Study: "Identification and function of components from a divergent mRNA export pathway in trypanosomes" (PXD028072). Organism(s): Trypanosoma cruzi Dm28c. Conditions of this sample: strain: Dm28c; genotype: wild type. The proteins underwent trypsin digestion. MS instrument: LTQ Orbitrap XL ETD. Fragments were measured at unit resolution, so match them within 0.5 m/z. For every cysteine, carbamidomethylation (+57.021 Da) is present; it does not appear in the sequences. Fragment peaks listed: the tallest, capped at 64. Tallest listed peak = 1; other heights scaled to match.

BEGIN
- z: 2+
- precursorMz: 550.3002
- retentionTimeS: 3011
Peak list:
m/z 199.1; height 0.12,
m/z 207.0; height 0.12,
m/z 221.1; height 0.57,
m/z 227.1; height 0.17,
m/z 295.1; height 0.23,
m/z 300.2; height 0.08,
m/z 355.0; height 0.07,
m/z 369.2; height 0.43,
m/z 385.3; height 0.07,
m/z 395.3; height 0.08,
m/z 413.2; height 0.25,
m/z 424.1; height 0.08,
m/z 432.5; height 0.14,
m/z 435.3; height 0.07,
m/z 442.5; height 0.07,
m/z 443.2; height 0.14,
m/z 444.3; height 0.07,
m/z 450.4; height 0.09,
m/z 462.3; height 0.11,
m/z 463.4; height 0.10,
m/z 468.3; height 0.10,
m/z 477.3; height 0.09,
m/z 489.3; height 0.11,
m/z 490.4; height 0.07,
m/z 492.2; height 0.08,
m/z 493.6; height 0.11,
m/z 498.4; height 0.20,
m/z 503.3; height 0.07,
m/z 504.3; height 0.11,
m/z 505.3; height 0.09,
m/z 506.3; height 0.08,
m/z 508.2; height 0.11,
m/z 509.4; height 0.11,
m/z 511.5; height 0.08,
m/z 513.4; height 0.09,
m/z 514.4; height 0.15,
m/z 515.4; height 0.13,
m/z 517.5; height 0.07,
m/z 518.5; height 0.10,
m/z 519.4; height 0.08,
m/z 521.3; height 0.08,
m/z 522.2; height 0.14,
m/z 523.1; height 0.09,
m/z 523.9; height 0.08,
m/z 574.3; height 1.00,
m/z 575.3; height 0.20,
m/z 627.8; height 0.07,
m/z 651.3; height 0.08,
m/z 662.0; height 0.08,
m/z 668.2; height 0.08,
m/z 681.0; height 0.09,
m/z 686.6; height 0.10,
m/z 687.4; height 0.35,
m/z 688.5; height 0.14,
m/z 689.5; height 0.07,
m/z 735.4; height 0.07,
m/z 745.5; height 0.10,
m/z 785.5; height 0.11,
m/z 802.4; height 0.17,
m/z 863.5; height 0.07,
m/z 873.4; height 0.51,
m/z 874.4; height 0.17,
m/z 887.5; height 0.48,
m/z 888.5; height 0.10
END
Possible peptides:
#1 ILADLPGMNR (high)
Mods: none | Mass error: +0.3 ppm | Intensity explained: 38% | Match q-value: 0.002 | Source protein: Heat shock protein 20 (TCDM_14195, V5BXI2) | Residues: 47-56 | Organism: Trypanosoma cruzi | Observed mass: 1098.586 Da | Residues the ladder does not order: G7-R10
Identified fragments:
| m/z | ion |
|---|---|
| 199.1 | a2 |
| 227.1 | b2 |
| 385.3 | a4 |
| 395.3 | b4-H2O |
| 413.2 | b4 |
| 477.3 | y4 |
| 498.4 | a5 |
| 508.2 | b5-H2O |
| 574.3 | y5 |
| 575.3 | y5 M+1 |
| 687.4 | y6 |
| 688.5 | y6 M+1 |
| 802.4 | y7 |
| 873.4 | y8 |
| 874.4 | y8 M+1 |